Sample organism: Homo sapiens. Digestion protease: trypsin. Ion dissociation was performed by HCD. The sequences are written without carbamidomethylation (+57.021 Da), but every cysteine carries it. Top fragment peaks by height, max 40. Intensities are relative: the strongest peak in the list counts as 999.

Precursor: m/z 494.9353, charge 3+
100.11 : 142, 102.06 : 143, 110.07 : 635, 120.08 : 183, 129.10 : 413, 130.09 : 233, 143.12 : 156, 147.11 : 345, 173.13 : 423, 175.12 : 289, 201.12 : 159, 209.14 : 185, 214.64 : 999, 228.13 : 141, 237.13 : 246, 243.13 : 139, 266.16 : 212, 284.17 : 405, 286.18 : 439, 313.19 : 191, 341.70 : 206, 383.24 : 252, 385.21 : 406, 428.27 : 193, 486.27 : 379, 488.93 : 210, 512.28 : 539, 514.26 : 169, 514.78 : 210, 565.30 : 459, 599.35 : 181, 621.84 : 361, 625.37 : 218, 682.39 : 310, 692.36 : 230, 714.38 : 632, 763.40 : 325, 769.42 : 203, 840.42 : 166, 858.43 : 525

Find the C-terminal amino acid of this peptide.
Lysine (K).

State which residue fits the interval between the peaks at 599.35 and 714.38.
The spacing comes out at 115.03. That corresponds to aspartate (D), residue mass 115.03.

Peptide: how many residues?
Length: 13 residues.

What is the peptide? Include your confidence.
SLRELDSGLEVHK [almost certain]

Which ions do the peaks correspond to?
147.11 (y1); 284.17 (y2); 383.24 (y3); 512.28 (y4); 625.37 (y5); 313.19 (y5++); 682.39 (y6); 341.70 (y6++); 769.42 (y7); 385.21 (y7++); 201.12 (b2); 486.27 (b4); 599.35 (b5); 714.38 (b6); 858.43 (b8); 129.10 (y1-H2O); 130.09 (y1-NH3); 266.16 (y2-H2O); 840.42 (b8-H2O); 173.13 (a2); 488.93 (p-H2O+++); 209.14 (internal VH-CO); 237.13 (internal VH); 243.13 (internal EL); 514.26 (internal RELD); 102.06 (imm. E); 110.07 (imm. H)

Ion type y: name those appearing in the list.
y1, y2, y3, y4, y5, y6 and y7.

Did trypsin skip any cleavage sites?
n = 1; after R3.

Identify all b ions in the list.
b2, b4, b5, b6 and b8.

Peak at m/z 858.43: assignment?
The identity of the m/z 858.43 peak is b8: the first 8 residues (SLRELDSG), charge 1+.